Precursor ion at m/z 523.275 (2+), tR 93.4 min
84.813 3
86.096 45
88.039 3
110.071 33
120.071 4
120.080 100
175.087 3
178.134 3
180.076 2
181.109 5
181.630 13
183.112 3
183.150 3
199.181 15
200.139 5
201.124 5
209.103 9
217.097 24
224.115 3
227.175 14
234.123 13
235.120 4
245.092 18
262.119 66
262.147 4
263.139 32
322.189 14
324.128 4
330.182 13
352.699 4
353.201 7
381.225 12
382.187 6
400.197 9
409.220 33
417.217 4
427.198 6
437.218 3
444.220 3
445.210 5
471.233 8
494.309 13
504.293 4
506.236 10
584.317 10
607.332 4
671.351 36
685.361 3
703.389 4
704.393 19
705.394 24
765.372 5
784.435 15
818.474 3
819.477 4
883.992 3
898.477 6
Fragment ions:
ion	m/z
Imm-F	120.08
b2	262.12
Imm-L/I	86.10
y6	671.35
Imm-H	110.07
internal SIAH	409.22
y2	263.14
b2-NH3	245.09
y7	784.44
internal IAH	322.19
a2	234.12
y5	584.32
internal AH	209.10
y3	400.20
y4	471.23
y8	898.48
y3-H2O	382.19
b4-NH3	445.21
internal IS	201.12
internal AH-CO	181.11
internal HP	235.12
internal IS-H2O	183.11
b4-H2O	444.22
ID: FNISIAHPF (firm)
Molecular formula: C51H72N12O12; Calculated monoisotopic mass: 1044.5393 Da; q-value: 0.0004; Termini: one end was not made by the enzyme

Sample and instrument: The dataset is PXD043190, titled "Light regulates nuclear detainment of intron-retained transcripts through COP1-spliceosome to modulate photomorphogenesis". Origin (species): Arabidopsis thaliana. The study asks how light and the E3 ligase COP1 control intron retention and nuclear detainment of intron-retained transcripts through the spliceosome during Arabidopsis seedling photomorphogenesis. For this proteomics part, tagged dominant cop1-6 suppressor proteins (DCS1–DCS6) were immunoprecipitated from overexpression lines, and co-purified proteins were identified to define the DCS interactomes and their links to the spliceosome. Recorded for this sample: genotype: DCS2 overexpression (YFP tag); treatment: immunoprecipitation bait DCS2 (YFP tag). Protease for the digest: trypsin. The spectra come from Orbitrap Fusion, and fragmentation was by HCD.